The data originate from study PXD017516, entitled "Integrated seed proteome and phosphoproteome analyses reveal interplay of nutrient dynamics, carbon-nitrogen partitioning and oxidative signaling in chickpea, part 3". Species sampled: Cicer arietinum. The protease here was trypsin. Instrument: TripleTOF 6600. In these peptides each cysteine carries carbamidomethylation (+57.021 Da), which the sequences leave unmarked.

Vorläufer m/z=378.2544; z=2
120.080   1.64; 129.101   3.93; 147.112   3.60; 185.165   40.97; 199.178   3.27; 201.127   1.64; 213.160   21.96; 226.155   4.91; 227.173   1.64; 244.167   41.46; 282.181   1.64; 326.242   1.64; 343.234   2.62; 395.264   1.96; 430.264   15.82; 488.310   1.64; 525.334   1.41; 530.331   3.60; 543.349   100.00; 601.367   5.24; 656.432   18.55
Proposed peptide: VIISVPK (99%)
Mods: none | Elemental formula: C36H66N8O9 | Share of listed intensity explained: 94% | Bond coverage: 6 of 6 | Protein match: Protein ILITYHIA (LOC101490900, A0A1S3E2I3) | Position in protein: 2178-2184 | Precursor neutral mass: 754.494 Da | Order not shown by the fragments: none
Matched peaks: 129.101 -> y1-H2O, 147.112 -> y1, 185.165 -> a2, 199.178 -> internal II-CO, 213.160 -> b2, 226.155 -> y2-H2O, 227.173 -> internal II, 244.167 -> y2, 326.242 -> b3, 343.234 -> y3, 395.264 -> b4-H2O, 430.264 -> y4, 525.334 -> y5-H2O, 543.349 -> y5, 656.432 -> y6